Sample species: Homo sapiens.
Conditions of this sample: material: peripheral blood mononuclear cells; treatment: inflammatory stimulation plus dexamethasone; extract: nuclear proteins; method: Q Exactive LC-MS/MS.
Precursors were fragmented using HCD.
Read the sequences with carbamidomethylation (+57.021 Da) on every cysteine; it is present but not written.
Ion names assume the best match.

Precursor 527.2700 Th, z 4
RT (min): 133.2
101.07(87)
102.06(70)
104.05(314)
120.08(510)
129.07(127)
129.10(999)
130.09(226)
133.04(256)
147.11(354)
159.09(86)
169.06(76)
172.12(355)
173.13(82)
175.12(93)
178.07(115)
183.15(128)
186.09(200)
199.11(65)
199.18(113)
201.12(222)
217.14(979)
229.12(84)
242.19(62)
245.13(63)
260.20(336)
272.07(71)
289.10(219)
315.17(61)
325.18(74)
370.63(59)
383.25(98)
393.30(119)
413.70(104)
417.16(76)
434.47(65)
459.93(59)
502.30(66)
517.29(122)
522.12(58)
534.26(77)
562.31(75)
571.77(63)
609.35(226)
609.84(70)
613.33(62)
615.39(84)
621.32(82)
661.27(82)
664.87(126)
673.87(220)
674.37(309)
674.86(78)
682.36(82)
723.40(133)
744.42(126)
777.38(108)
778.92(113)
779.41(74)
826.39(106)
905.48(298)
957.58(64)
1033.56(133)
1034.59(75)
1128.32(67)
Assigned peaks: 147.11: y1; 260.20: y2; 777.38: y6; 905.48: y7; 1033.56: y8; 609.35: y10++; 673.87: y11++; 723.40: y12++; 621.32: y15+++; 245.13: b2; 661.27: b5; 129.10: y1-H2O; 130.09: y1-NH3; 242.19: y2-H2O; 664.87: y11-H2O++; 778.92: y13-NH3++; 217.14: a2; 417.16: internal CQQ; 101.07: immonium Q; 102.06: immonium E; 104.05: immonium M; 133.04: immonium C(cam); 674.37: y11++ iso1
Assignment: MICQQVEAIKKEMQELK [0.90]
Mods: only the fixed ones
Precursor mass error: -8.3 ppm
Explained intensity: 55%
Neutral mass: 2105.051 Da